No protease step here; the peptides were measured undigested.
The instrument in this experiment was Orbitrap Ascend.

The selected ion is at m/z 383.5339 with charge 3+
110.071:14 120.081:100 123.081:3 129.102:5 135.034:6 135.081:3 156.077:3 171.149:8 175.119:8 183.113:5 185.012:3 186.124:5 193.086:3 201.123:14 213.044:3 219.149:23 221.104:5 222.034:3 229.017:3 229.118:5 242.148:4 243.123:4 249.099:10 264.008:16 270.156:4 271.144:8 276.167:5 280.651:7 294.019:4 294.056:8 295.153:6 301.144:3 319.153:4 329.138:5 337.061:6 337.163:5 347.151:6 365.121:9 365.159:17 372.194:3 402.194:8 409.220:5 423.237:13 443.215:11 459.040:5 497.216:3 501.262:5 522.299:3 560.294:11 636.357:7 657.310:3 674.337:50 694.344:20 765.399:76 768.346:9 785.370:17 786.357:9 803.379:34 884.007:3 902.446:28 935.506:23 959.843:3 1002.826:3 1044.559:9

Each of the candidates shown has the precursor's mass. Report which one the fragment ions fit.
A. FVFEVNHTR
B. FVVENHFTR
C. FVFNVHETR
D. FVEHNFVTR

Best fit: B
How many b and y ions does each candidate match? 4 for A, 10 for B, 4 for C and 6 for D.

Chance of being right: 0.99
Peak identities: y1 at 175.12, y2 at 276.17, y3 at 423.24, y4 at 560.29, y4++ at 280.65, y5 at 674.34, y6 at 803.38, y6++ at 402.19, y7 at 902.45, y8++ at 501.26, y5-NH3 at 657.31, y6-H2O at 785.37, y6-NH3 at 786.36, y7-NH3++ at 443.22, a2 at 219.15, internal VE-CO at 201.12, internal VE at 229.12, immonium H at 110.07, immonium F at 120.08